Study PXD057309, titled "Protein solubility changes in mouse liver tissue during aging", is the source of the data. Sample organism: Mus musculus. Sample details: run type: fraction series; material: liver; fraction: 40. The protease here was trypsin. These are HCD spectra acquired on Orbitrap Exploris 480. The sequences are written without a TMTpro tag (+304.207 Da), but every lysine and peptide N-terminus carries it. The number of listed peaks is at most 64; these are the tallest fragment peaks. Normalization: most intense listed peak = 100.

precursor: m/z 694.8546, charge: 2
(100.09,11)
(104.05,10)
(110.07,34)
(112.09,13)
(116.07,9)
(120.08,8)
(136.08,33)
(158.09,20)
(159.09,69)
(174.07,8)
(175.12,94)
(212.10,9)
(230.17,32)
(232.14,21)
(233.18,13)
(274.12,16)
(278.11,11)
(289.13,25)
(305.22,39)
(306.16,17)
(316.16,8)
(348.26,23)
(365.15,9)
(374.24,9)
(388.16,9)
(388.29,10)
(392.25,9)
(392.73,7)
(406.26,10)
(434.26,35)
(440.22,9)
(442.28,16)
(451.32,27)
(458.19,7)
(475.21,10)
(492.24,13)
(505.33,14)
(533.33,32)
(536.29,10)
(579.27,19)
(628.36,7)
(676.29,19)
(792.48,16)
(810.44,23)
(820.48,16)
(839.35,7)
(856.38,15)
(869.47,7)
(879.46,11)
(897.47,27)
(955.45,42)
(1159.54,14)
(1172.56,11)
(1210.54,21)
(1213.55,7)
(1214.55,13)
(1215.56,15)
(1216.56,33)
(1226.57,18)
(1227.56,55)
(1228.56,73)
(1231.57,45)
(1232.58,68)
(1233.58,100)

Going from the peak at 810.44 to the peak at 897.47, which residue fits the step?
For a gap of 87.03, the match is serine (S), with residue mass 87.03.

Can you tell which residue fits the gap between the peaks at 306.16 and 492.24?
The difference is 186.08, which corresponds to tryptophan (W), residue mass 186.08.

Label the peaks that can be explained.
175.12  y1 +R
306.16  y2 +M
492.24  y3 +W
579.27  y4 +S
856.38  y6 +YN
955.45  y7 +V
434.26  b1 +E
533.33  b2 +V
810.44  b4 +YN
897.47  b5 +S
158.09  y1-NH3
289.13  y2-NH3
475.21  y3-NH3
676.29  y5-NH3
839.35  y6-NH3
879.46  b5-H2O
406.26  a1
505.33  a2
869.47  a5
365.15  YNS internal
388.16  NSW internal
104.05  immonium M
112.09  immonium R-NH3
136.08  immonium Y
159.09  immonium W
305.22  whole tag

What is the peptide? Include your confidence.
EVYNSWMR (99%)

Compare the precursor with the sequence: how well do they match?
The computed m/z is 694.8512; the error is therefore +4.8 ppm.

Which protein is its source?
Peroxisomal trans-2-enoyl-CoA reductase (Pecr, Q99MZ7), residues 141 to 148.

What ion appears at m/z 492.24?
That peak, m/z 492.24, is y3: the last 3 residues (WMR), charge 1+.